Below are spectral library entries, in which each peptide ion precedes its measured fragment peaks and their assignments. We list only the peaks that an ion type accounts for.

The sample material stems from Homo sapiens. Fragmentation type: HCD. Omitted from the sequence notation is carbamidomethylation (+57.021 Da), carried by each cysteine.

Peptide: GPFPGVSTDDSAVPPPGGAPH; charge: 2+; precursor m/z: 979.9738
729.3718, 100.0 <y8+>
632.3177, 19.3 <y7+>
253.1308, 15.2 <y2+>
535.2642, 11.0 <y6+>
477.2477, 10.9 <int. PPPGGA>
829.9047, 10.7 <y18++ isotope>
1230.5658, 10.6 <b13+>
829.3994, 9.1 <y18++>
155.0822, 8.8 <b2+>
555.2931, 7.6 <b6+>
235.1202, 6.5 <y2-H2O+>
156.0777, 4.9 <y1+>
557.2618, 4.9 <int. PGVSTD>
527.2991, 4.6 <a6+>
1404.6440, 4.2 <y15+>
127.0874, 3.3 <a2+>
254.1535, 2.2 <int. PGV>
537.2824, 2.2 <b6-H2O+>
1212.5431, 2.1 <b13-H2O+>
828.4359, 2.0 <y9+>
302.1505, 2.0 <b3+>
1202.5709, 1.8 <a13+>
1327.6105, 1.7 <b14+>
986.5214, 1.5 <y11+>
1406.6821, 1.4 <b15-H2O+>
642.3293, 1.3 <b7+>
274.1573, 1.3 <a3+>
341.1823, 1.2 <int. PGVS>
399.2058, 1.2 <b4+>
Match confidence: high

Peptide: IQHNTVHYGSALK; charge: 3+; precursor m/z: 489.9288
613.8192, 100.0 <y11++>
110.0720, 87.5 <Imm-H>
638.3530, 72.8 <y6+>
775.4129, 52.9 <y7+>
147.1133, 48.9 <y1+>
669.3382, 48.8 <y12-NH3++>
130.0868, 41.8 <y1-NH3+>
129.1028, 40.9 <y1-H2O+>
475.2894, 40.3 <y5+>
605.3056, 30.1 <y11-NH3++>
242.1506, 29.4 <b2+>
252.1098, 29.0 <int. HN>
1089.5726, 28.9 <y10+>
545.2941, 25.5 <y10++>
388.2104, 24.4 <y7++>
225.1240, 23.3 <b2-NH3+>
975.5274, 22.6 <y9+>
595.7909, 21.9 <b11-H2O++>
668.8445, 20.2 <y12-H2O++>
409.5488, 20.1 <y11+++>
452.2271, 17.8 <int. HNTV>
560.2725, 16.9 <b10-H2O++>
415.7191, 16.4 <b7++>
260.1979, 16.1 <y2+>
693.3680, 16.1 <b6+>
379.2100, 15.7 <b3+>
136.0762, 15.5 <Imm-Y>
594.3015, 14.1 <b5+>
569.2771, 13.5 <b10++>
874.4850, 11.8 <y8+>
216.0987, 9.9 <int. NT>
675.3581, 9.8 <b6-H2O+>
353.1584, 8.8 <int. HNT>
525.7593, 8.1 <b9++>
576.2927, 6.8 <b5-H2O+>
Match confidence: high

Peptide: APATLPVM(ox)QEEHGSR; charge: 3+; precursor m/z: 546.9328
593.2673, 100.0 <y10++>
561.2704, 74.5 <y10-CH4SO++>
169.0968, 42.1 <b2+>
141.1018, 40.6 <a2+>
252.1320, 40.2 <int. PAT-H2O>
456.2305, 31.4 <y4+>
495.2088, 31.2 <y8++>
842.3715, 30.4 <y7+>
989.4072, 28.5 <y8+>
175.1185, 22.3 <y1+>
585.2698, 22.1 <y5+>
714.3123, 22.0 <y6+>
270.1432, 21.3 <int. PAT>
649.8103, 19.6 <y11++>
323.1704, 13.2 <b4-H2O+>
1121.5328, 13.1 <y10-CH4SO+>
344.1646, 11.4 <int. PVM(ox)>
544.7406, 10.7 <y9++>
319.1723, 9.6 <y3+>
1185.5371, 9.5 <y10+>
383.2274, 6.0 <int. PATL>
Match confidence: high

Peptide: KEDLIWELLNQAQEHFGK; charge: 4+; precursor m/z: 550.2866
159.0916, 100.0 <Imm-W>
599.3405, 46.0 <b5+>
102.0551, 30.4 <Imm-E>
816.4014, 29.9 <y7+>
486.2567, 28.4 <b4+>
204.1341, 27.9 <y2+>
120.0807, 27.9 <Imm-F>
129.1021, 25.7 <y1-H2O+>
351.2022, 24.8 <y3+>
914.4628, 21.7 <b7+>
187.0866, 19.6 <b3++>
571.3446, 19.1 <a5+>
199.1802, 18.2 <int. LI-CO>
785.4175, 17.5 <b6+>
529.7543, 17.4 <y9++>
642.8351, 16.7 <y11++>
586.2979, 15.6 <y10++>
316.1288, 15.2 <int. WE>
1058.4985, 14.1 <y9+>
243.1091, 14.1 <int. NQ>
617.3050, 12.9 <y5+>
488.2625, 12.8 <y4+>
745.3551, 12.8 <y6+>
147.1127, 12.6 <y1+>
101.0714, 10.7 <Imm-Q>
373.1716, 10.3 <b3+>
110.0714, 9.2 <Imm-H>
258.1451, 9.1 <b2+>
215.1388, 9.1 <int. EL-CO>
458.2602, 8.9 <a4+>
243.1340, 8.6 <int. EL>
228.1340, 8.3 <int. LN>
521.2438, 7.7 <y9-NH3++>
463.7239, 7.7 <y8-H2O++>
728.3353, 7.5 <y6-NH3+>
468.2454, 7.2 <b4-H2O+>
355.1599, 4.2 <b3-H2O+>
927.4417, 4.0 <y8-NH3+>
227.1750, 4.0 <int. LI>
240.1344, 3.8 <b2-H2O+>
230.1496, 3.5 <a2+>
229.1181, 3.5 <int. DL>
577.7814, 3.4 <y10-NH3++>
Match confidence: high

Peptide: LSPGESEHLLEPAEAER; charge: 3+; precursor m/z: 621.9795
672.3392, 100.0 <y6+>
801.3801, 41.6 <y7+>
637.2656, 36.6 <int. PGESEH>
914.4715, 36.4 <y8+>
173.1306, 34.2 <a2+>
201.1264, 25.1 <b2+>
832.4078, 21.8 <y15++>
175.1214, 14.6 <y1+>
1027.5565, 14.4 <y9+>
110.0732, 13.4 <Imm-H>
575.2871, 12.9 <y5+>
375.2023, 11.9 <y3+>
504.2487, 10.6 <y4+>
1164.6112, 9.5 <y10+>
336.6727, 8.8 <y6++>
284.1282, 7.2 <int. PGE>
155.0836, 6.8 <int. PG>
500.2057, 4.0 <int. PGESE>
783.3750, 3.5 <y7-H2O+>
169.0995, 2.8 <int. PA>
199.1828, 2.6 <int. LL-CO>
555.2771, 2.5 <y15+++>
141.1041, 2.5 <int. PA-CO>
227.1787, 2.2 <int. LL>
158.0952, 2.0 <y1-NH3+>
274.1053, 1.6 <int. GES>
Match confidence: high

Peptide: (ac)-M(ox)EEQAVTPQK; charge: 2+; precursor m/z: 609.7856
372.2230, 100.0 <y3+>
473.2719, 92.7 <y4+>
190.0531, 79.1 <b1+>
647.2323, 40.6 <b5+>
226.1187, 37.1 <int. PQ>
643.3759, 36.0 <y6+>
259.0924, 26.3 <int. EE>
387.1502, 16.5 <int. EEQ>
369.1385, 15.2 <int. EEQ-H2O>
455.2591, 15.1 <y4-H2O+>
241.0816, 14.7 <int. EE-H2O>
258.1440, 13.7 <y2-NH3+>
1029.5344, 12.9 <y9+>
319.0948, 12.5 <b2+>
572.3405, 12.5 <y5+>
629.2258, 11.6 <b5-H2O+>
583.2343, 11.5 <b5-CH4SO+>
754.4106, 11.1 <y7-NH3+>
448.1396, 10.4 <b3+>
129.1022, 10.2 <y1-H2O+>
771.4245, 9.6 <y7+>
257.1617, 9.6 <y2-H2O+>
147.1129, 8.1 <y1+>
Match confidence: high